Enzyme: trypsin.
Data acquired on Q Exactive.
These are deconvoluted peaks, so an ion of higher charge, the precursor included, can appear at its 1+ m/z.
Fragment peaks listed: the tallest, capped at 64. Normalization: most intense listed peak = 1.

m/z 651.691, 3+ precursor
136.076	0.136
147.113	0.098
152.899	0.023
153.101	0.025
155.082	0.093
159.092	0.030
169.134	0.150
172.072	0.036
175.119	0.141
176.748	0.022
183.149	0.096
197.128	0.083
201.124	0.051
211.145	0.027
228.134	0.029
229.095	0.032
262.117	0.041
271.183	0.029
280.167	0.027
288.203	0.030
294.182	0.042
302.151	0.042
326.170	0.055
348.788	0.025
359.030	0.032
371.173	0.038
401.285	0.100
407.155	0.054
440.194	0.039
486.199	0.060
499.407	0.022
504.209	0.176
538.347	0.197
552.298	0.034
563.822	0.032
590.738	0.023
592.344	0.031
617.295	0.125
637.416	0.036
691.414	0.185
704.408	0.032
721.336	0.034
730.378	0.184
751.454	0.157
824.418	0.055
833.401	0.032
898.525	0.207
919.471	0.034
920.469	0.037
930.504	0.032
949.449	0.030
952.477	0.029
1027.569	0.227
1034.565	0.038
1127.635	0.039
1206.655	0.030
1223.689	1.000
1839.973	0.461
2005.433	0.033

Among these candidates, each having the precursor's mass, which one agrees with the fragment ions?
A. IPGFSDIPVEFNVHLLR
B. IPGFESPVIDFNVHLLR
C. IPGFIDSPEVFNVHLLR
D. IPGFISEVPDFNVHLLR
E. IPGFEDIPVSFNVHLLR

Candidate A, IPGFSDIPVEFNVHLLR. Per candidate, the matched b and y ions number 14 for A, 10 for B, 12 for C, 9 for D and 9 for E.

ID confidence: 99%
Peak annotations: 155.08 [internal PG]; 169.13 [internal PV-CO]; 175.12 [y1]; 183.15 [a2]; 197.13 [internal PV]; 211.15 [b2]; 262.12 [internal FN]; 288.20 [y2]; 302.15 [internal PGF]; 326.17 [internal DIP]; 401.29 [y3]; 407.16 [internal GFSD]; 504.21 [internal PGFSD]; 538.35 [y4]; 563.82 [y9(2+)]; 617.30 [b6]; 637.42 [y5]; 730.38 [b7]; 751.45 [y6]; 898.53 [y7]; 1027.57 [y8]; 1206.66 [y10-NH3]; 1223.69 [y10]; 1839.97 [y16]